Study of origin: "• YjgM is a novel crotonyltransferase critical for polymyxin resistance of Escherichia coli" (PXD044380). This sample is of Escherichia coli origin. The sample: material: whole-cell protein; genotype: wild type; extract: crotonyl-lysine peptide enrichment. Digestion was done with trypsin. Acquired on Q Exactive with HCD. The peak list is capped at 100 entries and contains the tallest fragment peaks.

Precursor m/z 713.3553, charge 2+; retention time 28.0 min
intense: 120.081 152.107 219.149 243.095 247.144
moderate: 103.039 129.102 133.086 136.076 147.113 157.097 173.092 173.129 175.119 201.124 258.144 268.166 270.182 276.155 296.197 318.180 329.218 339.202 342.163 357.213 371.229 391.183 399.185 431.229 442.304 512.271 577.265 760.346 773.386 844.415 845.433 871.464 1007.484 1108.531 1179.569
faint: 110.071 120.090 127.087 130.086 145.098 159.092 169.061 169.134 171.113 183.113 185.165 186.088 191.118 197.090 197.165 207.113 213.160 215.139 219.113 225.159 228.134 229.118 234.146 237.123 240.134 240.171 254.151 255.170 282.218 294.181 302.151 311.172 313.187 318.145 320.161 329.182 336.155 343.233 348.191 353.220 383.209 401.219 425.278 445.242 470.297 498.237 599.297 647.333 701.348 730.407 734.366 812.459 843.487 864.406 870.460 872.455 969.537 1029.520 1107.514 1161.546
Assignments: 147.113 -> y1, 276.155 -> y2, 391.183 -> y3, 577.265 -> y4, 773.386 -> y5, 844.415 -> y6, 1007.484 -> y7, 1108.531 -> y8, 1179.569 -> y9, 247.144 -> b2, 318.180 -> b3, 129.102 -> y1-H2O, 130.086 -> y1-NH3, 258.144 -> y2-H2O, 401.219 -> b4-H2O, 219.149 -> a2, 302.151 -> internal FAT-H2O, 318.145 -> internal ATY-H2O, 320.161 -> internal FAT, 336.155 -> internal ATY, 431.229 -> internal YAK(+68.03), 498.237 -> internal K(+68.03)WD, 120.081 -> immonium F, 136.076 -> immonium Y, 159.092 -> immonium W
Match: VFATYAK(+68.03)WDEK
ID confidence: very high
Competing matches: -
PTMs: crotonylation on K7 | Formula: C69H96N14O19 | Calculated monoisotopic mass: 1424.6976 Da | Share of listed intensity explained: 44% | Backbone bonds with an ion: 9 of 10 | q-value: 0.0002 | Protein match: Maltoporin (lamB, Q8X5W7) | Position in protein: 390-400